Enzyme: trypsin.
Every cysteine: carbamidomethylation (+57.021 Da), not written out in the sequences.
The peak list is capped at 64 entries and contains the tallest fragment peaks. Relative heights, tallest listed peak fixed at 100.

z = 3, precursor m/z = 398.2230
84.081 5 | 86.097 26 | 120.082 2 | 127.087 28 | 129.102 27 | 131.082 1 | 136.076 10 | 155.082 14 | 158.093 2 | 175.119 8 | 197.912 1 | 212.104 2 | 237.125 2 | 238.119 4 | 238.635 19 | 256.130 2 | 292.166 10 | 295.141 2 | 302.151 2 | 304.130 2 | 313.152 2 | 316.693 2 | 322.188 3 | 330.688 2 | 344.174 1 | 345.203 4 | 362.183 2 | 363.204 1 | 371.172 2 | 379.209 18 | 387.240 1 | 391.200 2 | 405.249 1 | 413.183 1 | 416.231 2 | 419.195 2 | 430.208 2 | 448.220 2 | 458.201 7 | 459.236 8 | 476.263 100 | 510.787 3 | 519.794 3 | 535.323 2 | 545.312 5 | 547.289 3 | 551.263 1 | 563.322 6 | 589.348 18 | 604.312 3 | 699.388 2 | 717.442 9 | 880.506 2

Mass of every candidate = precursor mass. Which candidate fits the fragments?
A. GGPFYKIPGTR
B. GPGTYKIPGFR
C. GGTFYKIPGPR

B

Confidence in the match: 90%
Interpreted peaks:
| m/z | ion |
|---|---|
| 84.081 | Imm-K-NH3 |
| 86.097 | Imm-L/I |
| 120.082 | Imm-F |
| 127.087 | a2 |
| 136.076 | Imm-Y |
| 155.082 | b2 |
| 158.093 | y1-NH3 |
| 175.119 | y1 |
| 212.104 | b3 |
| 238.119 | int PGT-H2O |
| 238.635 | y4(2+) |
| 256.130 | int PGT |
| 292.166 | int YK |
| 295.141 | b4-H2O |
| 302.151 | int PGF |
| 313.152 | b4 |
| 322.188 | y2 |
| 362.183 | y3-NH3 |
| 379.209 | y3 |
| 405.249 | int YKI |
| 419.195 | int PGTY |
| 458.201 | b5-H2O |
| 459.236 | y4-NH3 |
| 476.263 | y4 |
| 510.787 | y9-H2O(2+) |
| 519.794 | y9(2+) |
| 547.289 | int PGTYK |
| 589.348 | y5 |
| 604.312 | b6 |
| 699.388 | b7-H2O |
| 717.442 | y6 |
| 880.506 | y7 |